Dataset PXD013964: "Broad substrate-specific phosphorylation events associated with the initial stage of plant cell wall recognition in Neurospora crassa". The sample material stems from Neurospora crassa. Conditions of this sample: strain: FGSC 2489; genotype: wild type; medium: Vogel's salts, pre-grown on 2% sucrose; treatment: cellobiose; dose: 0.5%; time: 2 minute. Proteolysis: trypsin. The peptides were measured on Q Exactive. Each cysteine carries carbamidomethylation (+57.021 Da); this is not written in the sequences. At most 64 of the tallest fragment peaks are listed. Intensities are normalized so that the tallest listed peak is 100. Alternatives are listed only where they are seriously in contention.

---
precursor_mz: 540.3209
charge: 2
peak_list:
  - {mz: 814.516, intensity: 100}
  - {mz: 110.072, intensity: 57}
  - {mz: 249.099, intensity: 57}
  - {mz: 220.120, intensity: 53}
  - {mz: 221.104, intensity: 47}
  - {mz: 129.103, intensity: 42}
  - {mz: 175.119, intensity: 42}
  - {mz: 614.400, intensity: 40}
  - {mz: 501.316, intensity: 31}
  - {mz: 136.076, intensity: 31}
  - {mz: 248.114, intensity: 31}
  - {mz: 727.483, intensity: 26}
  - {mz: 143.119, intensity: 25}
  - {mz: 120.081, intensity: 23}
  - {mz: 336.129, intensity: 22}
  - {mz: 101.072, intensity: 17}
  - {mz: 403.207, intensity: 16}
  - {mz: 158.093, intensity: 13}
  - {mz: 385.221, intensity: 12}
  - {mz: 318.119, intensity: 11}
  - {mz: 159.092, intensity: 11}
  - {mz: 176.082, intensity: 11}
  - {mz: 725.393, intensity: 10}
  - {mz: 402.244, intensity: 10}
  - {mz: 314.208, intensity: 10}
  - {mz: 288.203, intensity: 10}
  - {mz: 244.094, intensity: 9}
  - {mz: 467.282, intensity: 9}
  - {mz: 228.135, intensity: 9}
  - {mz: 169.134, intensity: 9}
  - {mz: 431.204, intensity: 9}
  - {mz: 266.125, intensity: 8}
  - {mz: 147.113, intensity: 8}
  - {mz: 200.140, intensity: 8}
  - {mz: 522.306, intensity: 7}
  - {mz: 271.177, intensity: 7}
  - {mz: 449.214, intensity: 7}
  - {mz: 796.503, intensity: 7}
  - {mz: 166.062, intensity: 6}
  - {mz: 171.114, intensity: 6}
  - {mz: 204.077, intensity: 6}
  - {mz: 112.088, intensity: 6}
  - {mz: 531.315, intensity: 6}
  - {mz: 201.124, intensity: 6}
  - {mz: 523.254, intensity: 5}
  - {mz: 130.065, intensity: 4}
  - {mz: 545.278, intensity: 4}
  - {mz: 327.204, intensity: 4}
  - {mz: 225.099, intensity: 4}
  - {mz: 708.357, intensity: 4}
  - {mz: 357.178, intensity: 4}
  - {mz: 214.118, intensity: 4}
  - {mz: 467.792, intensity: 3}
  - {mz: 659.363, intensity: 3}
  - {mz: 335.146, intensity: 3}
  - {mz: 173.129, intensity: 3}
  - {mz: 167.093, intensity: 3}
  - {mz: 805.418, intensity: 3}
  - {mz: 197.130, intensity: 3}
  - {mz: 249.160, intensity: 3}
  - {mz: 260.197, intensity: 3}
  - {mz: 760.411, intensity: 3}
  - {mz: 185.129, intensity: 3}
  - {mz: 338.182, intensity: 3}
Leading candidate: QHSLLVNLR (secure)
Formula: C47H82N16O13; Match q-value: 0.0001; Organism: Neurospora crassa; Observed mass: 1078.627 Da; Order taken from the database: Q1-H2
Matched peaks: 814.516 -> y7; 110.072 -> immonium H; 249.099 -> b2-NH3; 175.119 -> y1; 614.400 -> y5; 501.316 -> y4; 248.114 -> b2-H2O; 727.483 -> y6; 336.129 -> b3-NH3; 101.072 -> a1; 158.093 -> y1-NH3; 385.221 -> y3-NH3; 402.244 -> y3; 314.208 -> internal SLL; 288.203 -> y2; 467.282 -> y8-H2O++; 228.135 -> internal NL; 266.125 -> b2; 200.140 -> internal NL-CO; 271.177 -> y2-NH3; 449.214 -> b4-NH3; 796.503 -> y7-H2O; 112.088 -> immonium R-NH3; 531.315 -> precursor-H2O++; 201.124 -> internal SL; 327.204 -> internal LVN; 225.099 -> internal HS; 214.118 -> internal VN; 335.146 -> b3-H2O; 173.129 -> internal SL-CO; 338.182 -> internal HSL